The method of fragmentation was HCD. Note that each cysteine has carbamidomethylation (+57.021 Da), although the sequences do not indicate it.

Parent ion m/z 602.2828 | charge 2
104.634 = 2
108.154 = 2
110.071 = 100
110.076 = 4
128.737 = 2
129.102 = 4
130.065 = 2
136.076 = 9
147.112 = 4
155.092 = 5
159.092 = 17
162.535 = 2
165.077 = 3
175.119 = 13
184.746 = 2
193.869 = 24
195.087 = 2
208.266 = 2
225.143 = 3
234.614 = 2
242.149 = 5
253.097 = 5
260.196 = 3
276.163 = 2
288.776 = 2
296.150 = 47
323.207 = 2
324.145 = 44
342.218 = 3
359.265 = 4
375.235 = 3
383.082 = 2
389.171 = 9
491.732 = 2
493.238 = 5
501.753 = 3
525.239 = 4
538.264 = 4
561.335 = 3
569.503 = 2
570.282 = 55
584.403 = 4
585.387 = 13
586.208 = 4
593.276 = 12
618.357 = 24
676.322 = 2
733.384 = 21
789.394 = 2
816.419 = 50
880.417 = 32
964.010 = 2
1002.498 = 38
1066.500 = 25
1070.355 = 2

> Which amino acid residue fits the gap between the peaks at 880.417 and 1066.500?
The gap is 186.083, which matches tryptophan (W), residue mass 186.079.

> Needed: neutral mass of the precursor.
Subtract 1.00728 from the m/z and multiply the result by 2: 1202.551 Da.

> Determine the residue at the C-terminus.
Arginine [R].

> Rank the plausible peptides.
HWM[+15.9949]DGSVVTR
Est. probability: 0.99
Not ruled out: none close

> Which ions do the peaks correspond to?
{"110.071": "H immonium", "570.282": "p-CH4SO++", "816.419": "y8-CH4SO", "296.150": "a2", "324.145": "b2", "1002.498": "y9-CH4SO", "880.417": "y8", "1066.500": "y9", "618.357": "y6", "733.384": "y7", "159.092": "W immonium", "175.119": "y1", "593.276": "p-H2O++", "525.239": "y9-NH3++", "586.208": "b4", "561.335": "y5", "375.235": "y3", "276.163": "y2"}

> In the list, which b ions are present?
b2 and b4.